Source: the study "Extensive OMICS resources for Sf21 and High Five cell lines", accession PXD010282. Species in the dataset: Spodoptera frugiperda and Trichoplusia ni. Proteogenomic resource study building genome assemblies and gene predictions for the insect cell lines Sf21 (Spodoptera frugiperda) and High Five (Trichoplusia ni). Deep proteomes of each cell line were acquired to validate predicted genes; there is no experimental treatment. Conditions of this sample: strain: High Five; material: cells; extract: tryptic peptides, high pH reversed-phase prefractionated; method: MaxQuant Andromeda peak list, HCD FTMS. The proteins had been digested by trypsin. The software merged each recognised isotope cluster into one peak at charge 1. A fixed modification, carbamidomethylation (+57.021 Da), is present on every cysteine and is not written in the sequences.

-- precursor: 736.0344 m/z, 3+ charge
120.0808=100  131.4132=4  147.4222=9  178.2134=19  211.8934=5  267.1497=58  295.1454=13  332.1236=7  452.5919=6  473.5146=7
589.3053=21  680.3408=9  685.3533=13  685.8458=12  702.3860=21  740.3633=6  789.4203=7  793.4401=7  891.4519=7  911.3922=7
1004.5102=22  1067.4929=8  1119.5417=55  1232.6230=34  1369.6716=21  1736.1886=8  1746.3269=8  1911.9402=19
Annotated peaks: 589.3053: y5, 702.3860: y6, 789.4203: y7, 1004.5102: y9, 1119.5417: y10, 1232.6230: y11, 1369.6716: y12, 685.3533: y12^2, 1911.9402: y17, 295.1454: b2, 740.3633: y13-H2O^2, 267.1497: a2, 120.0808: F immonium
Top hit: FFDSVLQHIDNTSLSNNVR
Estimated confidence: 90%
Mods: none | Precursor error: -0.0 ppm | Observed mass: 2205.081 Da